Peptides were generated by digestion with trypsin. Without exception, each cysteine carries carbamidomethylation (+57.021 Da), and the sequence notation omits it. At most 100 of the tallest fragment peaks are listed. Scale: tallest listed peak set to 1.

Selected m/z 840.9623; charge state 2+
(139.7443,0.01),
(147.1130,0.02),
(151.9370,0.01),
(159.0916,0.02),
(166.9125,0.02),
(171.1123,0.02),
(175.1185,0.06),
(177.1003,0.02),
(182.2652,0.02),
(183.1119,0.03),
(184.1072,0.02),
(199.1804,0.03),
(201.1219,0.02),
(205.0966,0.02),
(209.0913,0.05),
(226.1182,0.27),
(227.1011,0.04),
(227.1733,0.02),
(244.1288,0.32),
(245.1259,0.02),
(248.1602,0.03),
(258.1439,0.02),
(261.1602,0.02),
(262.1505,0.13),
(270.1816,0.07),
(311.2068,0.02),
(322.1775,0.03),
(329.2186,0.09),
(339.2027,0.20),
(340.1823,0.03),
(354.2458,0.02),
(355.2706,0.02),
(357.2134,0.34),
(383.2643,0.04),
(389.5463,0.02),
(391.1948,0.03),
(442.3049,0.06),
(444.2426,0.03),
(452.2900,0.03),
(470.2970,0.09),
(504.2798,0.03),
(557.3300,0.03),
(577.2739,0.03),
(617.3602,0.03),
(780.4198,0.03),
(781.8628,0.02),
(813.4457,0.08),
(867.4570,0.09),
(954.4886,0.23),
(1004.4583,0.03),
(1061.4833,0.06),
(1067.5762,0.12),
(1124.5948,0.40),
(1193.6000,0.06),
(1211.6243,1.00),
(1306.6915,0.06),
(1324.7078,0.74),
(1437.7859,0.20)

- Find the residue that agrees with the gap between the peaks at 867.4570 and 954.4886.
  Observed difference: 87.0316. Matching residue: serine (S). Residue mass: 87.0320.

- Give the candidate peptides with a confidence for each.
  {"DKIISGLSSYILESR": "near certain"}

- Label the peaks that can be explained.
  y1 at 175.1185; y2 at 262.1505; y3 at 391.1948; y4 at 504.2798; y5 at 617.3602; y6 at 780.4198; y7 at 867.4570; y8 at 954.4886; y9 at 1067.5762; y10 at 1124.5948; y11 at 1211.6243; y12 at 1324.7078; y13 at 1437.7859; b2 at 244.1288; b3 at 357.2134; b4 at 470.2970; b5 at 557.3300; y2-NH3 at 245.1259; y12-H2O at 1306.6915; b2-H2O at 226.1182; b2-NH3 at 227.1011; b3-H2O at 339.2027; b3-NH3 at 340.1823; b4-H2O at 452.2900; a3 at 329.2186; a4 at 442.3049; internal GL at 171.1123; internal IS-H2O at 183.1119; internal II-CO at 199.1804; internal IS at 201.1219; internal II at 227.1733; internal ISG at 258.1439; internal KII at 355.2706

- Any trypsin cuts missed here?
  missed=1; after K2.

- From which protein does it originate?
  Pescadillo homolog (NOP7, P53261), residues 253 to 267.

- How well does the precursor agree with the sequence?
  The theoretical m/z is 840.9620, which gives an error of +0.4 ppm.